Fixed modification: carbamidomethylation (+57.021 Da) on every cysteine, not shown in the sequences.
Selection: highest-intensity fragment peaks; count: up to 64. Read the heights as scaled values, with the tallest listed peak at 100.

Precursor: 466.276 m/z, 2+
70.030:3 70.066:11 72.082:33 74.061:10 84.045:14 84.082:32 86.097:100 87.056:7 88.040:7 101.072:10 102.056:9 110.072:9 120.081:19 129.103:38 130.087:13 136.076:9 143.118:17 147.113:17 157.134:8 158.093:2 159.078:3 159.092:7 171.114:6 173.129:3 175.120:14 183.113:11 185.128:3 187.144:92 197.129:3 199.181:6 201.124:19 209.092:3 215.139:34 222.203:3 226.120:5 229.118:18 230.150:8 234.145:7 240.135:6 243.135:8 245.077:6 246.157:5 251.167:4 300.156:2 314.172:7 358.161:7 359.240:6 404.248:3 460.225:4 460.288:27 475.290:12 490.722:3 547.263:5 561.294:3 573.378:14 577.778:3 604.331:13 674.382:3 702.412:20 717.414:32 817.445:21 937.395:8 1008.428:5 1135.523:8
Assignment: TLLEAVASK
Estimated probability: 0.99
PTMs: none
Cleavages seen: 6 of 8
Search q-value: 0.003
Measured neutral mass: 930.537 Da
Order not shown by the fragments: T1-L2, V6-A7
Annotation: y1 = 147.11, y2 = 234.15, y4 = 404.25, y5 = 475.29, y6 = 604.33, y7 = 717.41, b2 = 215.14, y1-H2O = 129.10, y1-NH3 = 130.09, b2-H2O = 197.13, a1 = 74.06, a2 = 187.14, internal-AV-CO = 143.12, internal-AS = 159.08, internal-AV = 171.11, internal-LE = 243.14, internal-EAV = 300.16, internal-LEA = 314.17, imm. V = 72.08, imm. E-H2O = 84.05, imm. K-NH3 = 84.08, imm. L/I = 86.10, imm. E = 102.06

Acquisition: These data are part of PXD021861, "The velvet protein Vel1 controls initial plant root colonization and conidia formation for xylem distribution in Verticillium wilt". Sample species: Verticillium dahliae JR2. Experimental condition: strain: JR2; material: mycelium; medium: potato dextrose medium; time: 72 h growth; extract: GFP-Trap affinity pull-down. Protease used: trypsin. Analysis was carried out on Q Exactive HF. The peak lists were processed by MaxQuant, which moves fragments of known charge to their 1+ m/z.